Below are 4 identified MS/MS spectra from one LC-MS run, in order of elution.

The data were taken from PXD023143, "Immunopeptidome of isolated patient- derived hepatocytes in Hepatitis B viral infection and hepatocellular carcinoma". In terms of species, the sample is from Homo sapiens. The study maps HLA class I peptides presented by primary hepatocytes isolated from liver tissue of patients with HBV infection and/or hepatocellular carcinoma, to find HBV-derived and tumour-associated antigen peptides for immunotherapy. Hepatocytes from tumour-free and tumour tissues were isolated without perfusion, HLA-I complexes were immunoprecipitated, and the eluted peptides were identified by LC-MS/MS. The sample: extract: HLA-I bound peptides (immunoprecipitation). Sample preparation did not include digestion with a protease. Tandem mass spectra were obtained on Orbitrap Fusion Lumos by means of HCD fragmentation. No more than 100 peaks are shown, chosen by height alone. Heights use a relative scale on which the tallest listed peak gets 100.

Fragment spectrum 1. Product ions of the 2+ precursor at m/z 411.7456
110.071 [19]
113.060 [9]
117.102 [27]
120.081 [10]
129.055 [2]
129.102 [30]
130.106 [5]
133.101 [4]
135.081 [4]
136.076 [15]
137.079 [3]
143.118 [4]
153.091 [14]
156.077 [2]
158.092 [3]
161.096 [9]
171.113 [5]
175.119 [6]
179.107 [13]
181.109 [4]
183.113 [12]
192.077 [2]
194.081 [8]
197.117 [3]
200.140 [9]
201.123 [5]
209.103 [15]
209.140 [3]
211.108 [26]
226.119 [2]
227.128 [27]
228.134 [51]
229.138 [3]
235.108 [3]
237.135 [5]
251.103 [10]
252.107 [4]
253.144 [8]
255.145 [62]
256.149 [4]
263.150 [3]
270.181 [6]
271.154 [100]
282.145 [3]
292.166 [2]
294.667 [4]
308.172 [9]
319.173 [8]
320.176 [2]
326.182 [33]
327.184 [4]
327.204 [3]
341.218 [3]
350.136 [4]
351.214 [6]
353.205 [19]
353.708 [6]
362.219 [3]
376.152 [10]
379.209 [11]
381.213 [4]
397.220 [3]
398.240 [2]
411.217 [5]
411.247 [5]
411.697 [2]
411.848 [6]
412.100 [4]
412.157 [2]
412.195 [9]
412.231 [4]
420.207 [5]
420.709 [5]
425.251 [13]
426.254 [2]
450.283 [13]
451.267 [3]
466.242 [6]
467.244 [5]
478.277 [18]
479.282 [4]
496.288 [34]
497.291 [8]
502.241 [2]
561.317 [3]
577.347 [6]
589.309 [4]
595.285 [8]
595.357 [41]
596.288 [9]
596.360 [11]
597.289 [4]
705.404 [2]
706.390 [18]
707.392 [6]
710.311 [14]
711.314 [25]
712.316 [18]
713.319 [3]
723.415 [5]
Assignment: VQVAVAHV
Conf.: confident
Calculated monoisotopic mass: 821.4759 Da
Mass error: +0.9 ppm
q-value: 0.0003
Ion assignments: 255.145: y2; 326.182: y3; 425.251: y4; 496.288: y5; 595.357: y6; 723.415: y7; 228.134: b2; 327.204: b3; 398.240: b4; 705.404: b7; 353.205: b7++; 237.135: y2-H2O; 308.172: y3-H2O; 706.390: y7-NH3; 211.108: b2-NH3; 381.213: b4-NH3; 200.140: a2; 270.181: internal VAV; 341.218: internal VAVA; 379.209: internal AVAH; 110.071: imm. H; 229.138: b2 isotope; 256.149: y2 isotope; 327.184: y3 isotope; 353.708: b7++ isotope; 426.254: y4 isotope; 497.291: y5 isotope; 596.360: y6 isotope; 707.392: y7-NH3 isotope

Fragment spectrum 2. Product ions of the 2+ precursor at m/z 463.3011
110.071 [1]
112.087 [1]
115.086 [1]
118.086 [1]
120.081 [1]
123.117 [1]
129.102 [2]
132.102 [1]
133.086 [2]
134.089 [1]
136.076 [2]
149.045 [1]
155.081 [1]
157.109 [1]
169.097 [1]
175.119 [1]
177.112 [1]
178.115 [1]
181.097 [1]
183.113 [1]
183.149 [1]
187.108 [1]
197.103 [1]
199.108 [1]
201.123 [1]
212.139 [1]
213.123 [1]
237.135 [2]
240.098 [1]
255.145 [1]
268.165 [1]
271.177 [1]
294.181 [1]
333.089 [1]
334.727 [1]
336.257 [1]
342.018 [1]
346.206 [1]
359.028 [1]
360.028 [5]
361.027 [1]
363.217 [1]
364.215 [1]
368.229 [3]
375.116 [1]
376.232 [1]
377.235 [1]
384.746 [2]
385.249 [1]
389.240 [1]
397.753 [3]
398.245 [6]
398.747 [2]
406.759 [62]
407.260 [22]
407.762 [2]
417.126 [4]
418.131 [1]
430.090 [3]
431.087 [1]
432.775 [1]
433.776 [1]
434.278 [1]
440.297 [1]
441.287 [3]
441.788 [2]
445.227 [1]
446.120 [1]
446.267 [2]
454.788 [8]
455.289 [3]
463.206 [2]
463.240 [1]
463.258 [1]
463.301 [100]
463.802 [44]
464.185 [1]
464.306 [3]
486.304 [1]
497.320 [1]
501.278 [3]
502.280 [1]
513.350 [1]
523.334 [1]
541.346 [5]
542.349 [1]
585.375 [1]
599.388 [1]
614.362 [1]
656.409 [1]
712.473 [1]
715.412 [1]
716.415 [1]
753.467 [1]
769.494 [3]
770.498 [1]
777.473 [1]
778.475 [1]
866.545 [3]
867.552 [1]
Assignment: RGILTPRI
Conf.: confident
Calculated monoisotopic mass: 924.5869 Da
Mass error: +0.8 ppm
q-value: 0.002
Ion assignments: 132.102: y1; 486.304: y4; 599.388: y5; 712.473: y6; 769.494: y7; 440.297: b4; 541.346: b5; 271.177: b5++; 397.753: b7++; 368.229: y3-NH3; 197.103: b2-NH3; 212.139: b4-NH3++; 523.334: b5-H2O; 777.473: b7-NH3; 389.240: b7-NH3++; 513.350: a5; 454.788: parent-NH3++; 463.301: parent++; 112.087: imm. R-NH3; 455.289: parent-NH3++ isotope; 463.802: parent++ isotope; 464.306: parent++ 2nd isotope; 542.349: b5 isotope; 770.498: y7 isotope; 778.475: b7-NH3 isotope

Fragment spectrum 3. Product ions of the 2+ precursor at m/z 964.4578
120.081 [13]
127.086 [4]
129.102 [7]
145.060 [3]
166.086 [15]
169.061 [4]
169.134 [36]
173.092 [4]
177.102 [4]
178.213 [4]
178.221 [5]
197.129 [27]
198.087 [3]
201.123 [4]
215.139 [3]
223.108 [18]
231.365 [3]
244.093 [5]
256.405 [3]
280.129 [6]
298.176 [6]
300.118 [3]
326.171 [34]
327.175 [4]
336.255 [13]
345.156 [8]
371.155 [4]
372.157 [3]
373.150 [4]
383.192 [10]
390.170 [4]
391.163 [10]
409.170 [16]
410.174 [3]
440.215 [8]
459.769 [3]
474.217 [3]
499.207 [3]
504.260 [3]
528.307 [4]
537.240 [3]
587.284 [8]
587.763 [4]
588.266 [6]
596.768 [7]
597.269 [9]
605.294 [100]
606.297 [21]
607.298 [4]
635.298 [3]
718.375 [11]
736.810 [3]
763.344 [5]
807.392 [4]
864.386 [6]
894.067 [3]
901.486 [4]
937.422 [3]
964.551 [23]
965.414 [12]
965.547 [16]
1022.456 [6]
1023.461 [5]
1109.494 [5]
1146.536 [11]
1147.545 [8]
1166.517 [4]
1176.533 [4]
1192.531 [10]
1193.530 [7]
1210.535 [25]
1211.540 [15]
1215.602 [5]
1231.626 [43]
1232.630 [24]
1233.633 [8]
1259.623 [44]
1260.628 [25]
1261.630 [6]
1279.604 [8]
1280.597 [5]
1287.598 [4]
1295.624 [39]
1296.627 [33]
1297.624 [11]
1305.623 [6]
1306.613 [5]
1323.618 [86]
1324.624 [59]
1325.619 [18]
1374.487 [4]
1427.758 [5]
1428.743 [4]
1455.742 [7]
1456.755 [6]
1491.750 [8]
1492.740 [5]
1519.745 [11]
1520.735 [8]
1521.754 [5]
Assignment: LSDRSGM(ox)TTGSTLPVEGGF
Conf.: confident
Calculated monoisotopic mass: 1926.8993 Da
Mass error: +0.9 ppm
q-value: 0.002
Ion assignments: 166.086: y1; 223.108: y2; 280.129: y3; 409.170: y4; 605.294: y6; 718.375: y7; 201.123: b2; 763.344: b7; 864.386: b8; 1022.456: b10; 1109.494: b11; 1210.535: b12; 1323.618: b13; 1519.745: b15; 391.163: y4-H2O; 587.284: y6-H2O; 474.217: b9-H2O++; 1146.536: b12-CH4SO; 1192.531: b12-H2O; 596.768: b12-H2O++; 1259.623: b13-CH4SO; 1305.623: b13-H2O; 1455.742: b15-CH4SO; 1295.624: a13; 1491.750: a15; 145.060: internal SG; 169.134: internal PV-CO; 197.129: internal PV; 215.139: internal TL; 244.093: internal EGG; 326.171: internal PVE; 383.192: internal PVEG; 440.215: internal PVEGG; 120.081: imm. F; 327.175: internal PVE isotope; 410.174: y4 isotope; 597.269: b12-H2O++ isotope; 606.297: y6 isotope; 607.298: y6 2nd isotope; 1023.461: b10 isotope; 1147.545: b12-CH4SO isotope; 1193.530: b12-H2O isotope; 1211.540: b12 isotope; 1260.628: b13-CH4SO isotope; 1261.630: b13-CH4SO 2nd isotope; 1296.627: a13 isotope; 1297.624: a13 2nd isotope; 1324.624: b13 isotope; 1325.619: b13 2nd isotope; 1456.755: b15-CH4SO isotope; 1520.735: b15 isotope

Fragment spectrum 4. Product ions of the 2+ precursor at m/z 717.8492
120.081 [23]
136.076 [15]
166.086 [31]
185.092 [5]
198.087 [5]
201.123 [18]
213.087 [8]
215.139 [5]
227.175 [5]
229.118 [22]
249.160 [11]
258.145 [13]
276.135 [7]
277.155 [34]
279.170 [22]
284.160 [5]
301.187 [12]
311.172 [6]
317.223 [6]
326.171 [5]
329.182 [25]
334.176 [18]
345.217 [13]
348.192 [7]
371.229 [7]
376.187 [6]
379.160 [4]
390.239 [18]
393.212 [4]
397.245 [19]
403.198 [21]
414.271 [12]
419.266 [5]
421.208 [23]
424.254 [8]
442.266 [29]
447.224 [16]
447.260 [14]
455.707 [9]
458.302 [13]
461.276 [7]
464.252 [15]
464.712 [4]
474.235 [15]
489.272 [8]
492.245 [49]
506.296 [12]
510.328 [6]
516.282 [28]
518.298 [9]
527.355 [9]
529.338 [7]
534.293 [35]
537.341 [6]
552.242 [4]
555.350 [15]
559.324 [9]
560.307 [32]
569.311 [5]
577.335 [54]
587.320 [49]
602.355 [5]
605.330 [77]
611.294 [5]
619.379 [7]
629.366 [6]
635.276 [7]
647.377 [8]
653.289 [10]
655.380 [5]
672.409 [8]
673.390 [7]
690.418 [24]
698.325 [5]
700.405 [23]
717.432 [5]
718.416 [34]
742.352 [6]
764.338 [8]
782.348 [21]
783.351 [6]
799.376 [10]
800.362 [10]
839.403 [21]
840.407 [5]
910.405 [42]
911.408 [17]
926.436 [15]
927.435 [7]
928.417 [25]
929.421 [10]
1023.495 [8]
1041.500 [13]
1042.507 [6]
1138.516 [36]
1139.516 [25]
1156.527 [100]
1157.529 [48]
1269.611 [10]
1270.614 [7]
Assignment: ETSPHTFQLDLF
Conf.: confident
Calculated monoisotopic mass: 1433.6827 Da
Mass error: +0.8 ppm
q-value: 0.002
Ion assignments: 166.086: y1; 279.170: y2; 552.242: b5; 653.289: b6; 800.362: b7; 928.417: b8; 464.712: b8++; 1041.500: b9; 1156.527: b10; 1269.611: b11; 376.187: y3-H2O; 489.272: y4-H2O; 213.087: b2-H2O; 635.276: b6-H2O; 782.348: b7-H2O; 910.405: b8-H2O; 455.707: b8-H2O++; 1023.495: b9-H2O; 1138.516: b10-H2O; 611.294: internal PHTFQ; 120.081: imm. F; 783.351: b7-H2O isotope; 911.408: b8-H2O isotope; 929.421: b8 isotope; 1042.507: b9 isotope; 1139.516: b10-H2O isotope; 1157.529: b10 isotope; 1270.614: b11 isotope